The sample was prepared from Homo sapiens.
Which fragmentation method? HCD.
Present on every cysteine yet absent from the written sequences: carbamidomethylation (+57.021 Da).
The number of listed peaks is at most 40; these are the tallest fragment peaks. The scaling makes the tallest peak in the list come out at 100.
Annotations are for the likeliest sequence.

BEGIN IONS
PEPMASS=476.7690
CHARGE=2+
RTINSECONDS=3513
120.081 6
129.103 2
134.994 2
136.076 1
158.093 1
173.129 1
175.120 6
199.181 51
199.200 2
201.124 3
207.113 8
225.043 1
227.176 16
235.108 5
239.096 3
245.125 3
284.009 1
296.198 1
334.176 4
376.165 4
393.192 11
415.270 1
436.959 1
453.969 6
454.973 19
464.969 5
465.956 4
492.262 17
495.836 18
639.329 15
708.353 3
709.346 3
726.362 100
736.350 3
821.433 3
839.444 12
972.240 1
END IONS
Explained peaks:
m/z 175.120: y1+ +R
m/z 393.192: y3+ +MS
m/z 492.262: y4+ +V
m/z 639.329: y5+ +F
m/z 726.362: y6+ +S
m/z 839.444: y7+ +L
m/z 227.176: b2+ +LL
m/z 158.093: y1-NH3+
m/z 245.125: y2-NH3+
m/z 376.165: y3-NH3+
m/z 708.353: y6-H2O+
m/z 821.433: y7-H2O+
m/z 296.198: b3-H2O+
m/z 199.181: a2+
m/z 173.129: internal LS-CO
m/z 201.124: internal LS
m/z 207.113: internal SF-CO
m/z 235.108: internal SF
m/z 334.176: internal SFV
m/z 120.081: Imm-F
ID: LLSFVMSR
Probability correct: 99%
Modifications: none
Molecular formula: C43H73N11O11S
Explained intensity: 79%
Backbone bonds with an ion: 6 of 7
From protein: Protein FAM234B (FAM234B, A2RU67)
Location: 165-172
Protein's organism: Homo sapiens
Precursor neutral mass: 951.523 Da
Residues the ladder does not order: M6-S7